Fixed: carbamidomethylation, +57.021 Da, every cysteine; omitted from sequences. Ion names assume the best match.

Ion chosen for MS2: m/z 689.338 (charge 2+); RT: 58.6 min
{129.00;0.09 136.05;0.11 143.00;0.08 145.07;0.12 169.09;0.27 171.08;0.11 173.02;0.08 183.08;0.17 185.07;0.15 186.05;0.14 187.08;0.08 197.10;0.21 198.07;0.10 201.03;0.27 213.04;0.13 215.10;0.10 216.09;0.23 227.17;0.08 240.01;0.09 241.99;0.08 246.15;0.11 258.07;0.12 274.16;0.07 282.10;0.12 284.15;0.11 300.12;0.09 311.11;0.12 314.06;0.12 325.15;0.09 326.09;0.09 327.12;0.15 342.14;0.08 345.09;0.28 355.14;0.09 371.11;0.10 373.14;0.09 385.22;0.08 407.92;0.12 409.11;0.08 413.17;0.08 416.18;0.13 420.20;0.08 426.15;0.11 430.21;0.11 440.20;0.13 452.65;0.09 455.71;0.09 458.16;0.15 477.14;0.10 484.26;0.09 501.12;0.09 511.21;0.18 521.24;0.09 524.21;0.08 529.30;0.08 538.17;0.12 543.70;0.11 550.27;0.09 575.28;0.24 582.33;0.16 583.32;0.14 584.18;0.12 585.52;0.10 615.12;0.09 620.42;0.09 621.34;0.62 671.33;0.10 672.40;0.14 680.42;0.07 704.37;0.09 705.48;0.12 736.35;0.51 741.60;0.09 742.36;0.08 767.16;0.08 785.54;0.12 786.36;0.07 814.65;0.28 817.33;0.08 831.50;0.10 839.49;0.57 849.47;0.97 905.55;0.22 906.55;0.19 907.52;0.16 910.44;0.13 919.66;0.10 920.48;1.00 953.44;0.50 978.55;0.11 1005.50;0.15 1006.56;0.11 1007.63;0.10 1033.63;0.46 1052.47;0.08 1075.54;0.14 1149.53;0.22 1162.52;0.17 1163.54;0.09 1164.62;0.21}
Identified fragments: 136.05 Imm-Y, 145.07 b2, 185.07 y1, 216.09 b3, 327.12 b4-H2O or y2-H2O, 345.09 y2 or b4, 430.21 a5, 440.20 b5-H2O or y3-H2O, 458.16 y3 or b5, 511.21 b6-H2O, 529.30 b6, 621.34 y4, 680.42 parent-H2O++, 736.35 y5, 849.47 y6, 920.48 y7, 1033.63 y8, 1162.52 y9, 1163.54 y9 iso1
Proposed peptides: {"SGAELALDYLCR(+10.01)": "high, 99%"}
Bond coverage: 8 of 11
Protein: Protein cholesin (CHLSN, Q9BRJ6)
Location: 97-108
Measured neutral mass: 1376.661 Da
Residues the ladder does not order: S1-G2, Y9-C11

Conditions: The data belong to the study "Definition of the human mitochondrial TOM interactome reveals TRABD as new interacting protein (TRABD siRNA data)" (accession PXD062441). The specimen is from Homo sapiens. The sample: strain: HEK293 Flp-In T-REx; material: whole cell lysate; medium: SILAC DMEM high glucose with 10% dialyzed FBS; time: 72 h after siRNA transfection; silac mix: TRABD siRNA versus non-targeting siRNA. Protein digestion was performed with trypsin. MS2 spectra: HCD, acquired on Orbitrap Ascend. Fragments were measured at unit resolution, so match them within 0.5 m/z.